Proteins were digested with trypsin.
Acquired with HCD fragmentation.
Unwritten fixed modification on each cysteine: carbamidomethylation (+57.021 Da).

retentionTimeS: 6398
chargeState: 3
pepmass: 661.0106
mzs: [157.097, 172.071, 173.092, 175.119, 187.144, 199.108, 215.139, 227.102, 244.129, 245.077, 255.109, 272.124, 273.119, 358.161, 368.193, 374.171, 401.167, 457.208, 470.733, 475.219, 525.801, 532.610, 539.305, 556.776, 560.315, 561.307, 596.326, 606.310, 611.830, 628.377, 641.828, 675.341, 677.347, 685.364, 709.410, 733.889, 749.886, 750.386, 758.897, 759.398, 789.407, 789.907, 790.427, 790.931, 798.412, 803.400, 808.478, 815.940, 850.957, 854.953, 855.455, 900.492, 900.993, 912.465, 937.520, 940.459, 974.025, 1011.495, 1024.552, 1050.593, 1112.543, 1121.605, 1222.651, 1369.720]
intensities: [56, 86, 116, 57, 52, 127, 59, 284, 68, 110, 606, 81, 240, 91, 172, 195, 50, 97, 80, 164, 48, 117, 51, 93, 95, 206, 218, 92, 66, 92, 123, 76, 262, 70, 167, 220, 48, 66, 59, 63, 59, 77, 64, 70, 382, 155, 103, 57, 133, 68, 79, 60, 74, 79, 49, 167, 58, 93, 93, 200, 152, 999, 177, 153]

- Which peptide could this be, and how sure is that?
  NGTLPEFTPSEVLGHINR
Posterior probability: 99%
Other contenders: -

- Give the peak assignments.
  172.071	b2
175.119	y1
187.144	int TL-CO
199.108	int TP
215.139	int TL
227.102	int PE
255.109	b3-H2O
273.119	b3
368.193	b4-H2O
374.171	int PEF
475.219	int PEFT
539.305	y4
561.307	y10 2+
596.326	y5
611.830	y11 2+
685.364	y12 2+
709.410	y6
749.886	y13 2+
750.386	y13 2+ M+1
789.407	y14-H2O 2+
789.907	y14-H2O 2+ M+1
798.412	y14 2+
808.478	y7
854.953	y15 2+
855.455	y15 2+ M+1
937.520	y8
1024.552	y9
1121.605	y10
1222.651	y11
1369.720	y12
Apparently also in the isolation window: GVDELLAAVTAHQDGASVAR [z=3] - b2 157.097, b3 272.124, b4 401.167, y6 560.315, y7 675.341, y8 803.400, y9 940.459, y10 1011.495, y11 1112.543